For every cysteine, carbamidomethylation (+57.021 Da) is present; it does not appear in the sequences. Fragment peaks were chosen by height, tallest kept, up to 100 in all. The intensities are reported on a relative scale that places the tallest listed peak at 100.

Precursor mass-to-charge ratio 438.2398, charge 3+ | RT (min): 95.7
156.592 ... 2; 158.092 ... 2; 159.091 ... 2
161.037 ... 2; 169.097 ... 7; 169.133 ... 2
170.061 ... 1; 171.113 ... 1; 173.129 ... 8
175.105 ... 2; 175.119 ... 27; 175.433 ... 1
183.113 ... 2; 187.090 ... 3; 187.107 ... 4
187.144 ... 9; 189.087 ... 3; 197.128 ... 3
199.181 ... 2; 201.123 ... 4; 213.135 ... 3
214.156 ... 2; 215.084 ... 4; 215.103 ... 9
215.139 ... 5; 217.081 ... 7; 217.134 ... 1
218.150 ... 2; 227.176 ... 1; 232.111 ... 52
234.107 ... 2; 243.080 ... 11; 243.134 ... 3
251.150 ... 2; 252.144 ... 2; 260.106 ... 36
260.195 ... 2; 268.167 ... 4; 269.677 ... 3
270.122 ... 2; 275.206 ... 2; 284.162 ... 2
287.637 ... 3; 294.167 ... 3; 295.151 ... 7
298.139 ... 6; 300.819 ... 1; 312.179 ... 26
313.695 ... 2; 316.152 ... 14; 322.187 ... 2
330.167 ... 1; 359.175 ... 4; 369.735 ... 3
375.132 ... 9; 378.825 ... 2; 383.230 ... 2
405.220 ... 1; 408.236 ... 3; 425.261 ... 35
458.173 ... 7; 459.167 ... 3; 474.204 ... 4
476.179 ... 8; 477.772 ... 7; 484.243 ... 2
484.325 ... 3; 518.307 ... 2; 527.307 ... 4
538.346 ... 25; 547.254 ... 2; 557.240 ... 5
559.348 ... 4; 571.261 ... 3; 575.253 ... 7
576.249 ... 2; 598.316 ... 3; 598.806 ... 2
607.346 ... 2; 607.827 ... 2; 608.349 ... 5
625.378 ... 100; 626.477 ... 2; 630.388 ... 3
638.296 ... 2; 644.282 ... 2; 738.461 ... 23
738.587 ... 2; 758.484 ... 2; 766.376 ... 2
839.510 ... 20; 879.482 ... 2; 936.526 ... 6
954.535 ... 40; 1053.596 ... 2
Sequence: VCVDTISLLHR, probability 0.99
Molecular formula: C56H97N17O17S; Monoisotopic mass: 1311.6969 Da; Explained intensity: 83%; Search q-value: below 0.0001; Precursor neutral mass: 1311.698 Da; Stretches of unproven order: none
Peak assignments: 156.592 y2++, 158.092 y1-NH3+, 173.129 int IS-CO, 175.119 y1+, 183.113 int IS-H2O, 187.107 int VD-CO, 187.144 int TI-CO, 189.087 int DT-CO, 197.128 int TI-H2O, 199.181 int LL-CO, 201.123 int IS, 213.135 y3++, 215.103 int VD, 215.139 int TI, 217.081 int DT, 227.176 int LL, 232.111 a2+, 251.150 int LH, 260.106 b2+, 269.677 y4++, 294.167 y2-H2O+, 295.151 y2-NH3+, 298.139 int VDT-H2O, 312.179 y2+, 316.152 int VDT, 330.167 int DTI, 359.175 b3+, 369.735 y6++, 375.132 int CVD, 405.220 y10+++, 408.236 y3-NH3+, 425.261 y3+, 474.204 b4+, 476.179 int CVDT, 477.772 y8++, 518.307 y9-H2O++, 527.307 y9++, 538.346 y4+, 547.254 a5+, 557.240 b5-H2O+, 575.253 b5+, 598.316 y10-H2O++, 598.806 y10-NH3++, 608.349 y5-NH3+, 625.378 y5+, 738.461 y6+, 839.510 y7+, 936.526 y8-H2O+, 954.535 y8+, 1053.596 y9+

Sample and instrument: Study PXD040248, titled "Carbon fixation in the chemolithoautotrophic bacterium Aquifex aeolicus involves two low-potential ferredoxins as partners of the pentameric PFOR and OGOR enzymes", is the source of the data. Taxonomy: Aquifex aeolicus. Sample details: strain: VF5; material: cells; medium: SME mineral medium with thiosulfate under H2/CO2; time: late exponential phase; extract: total protein extract (5% SDS), S-Trap digestion. Digestion: trypsin. Instrument used: Q Exactive. Fragmentation used: HCD.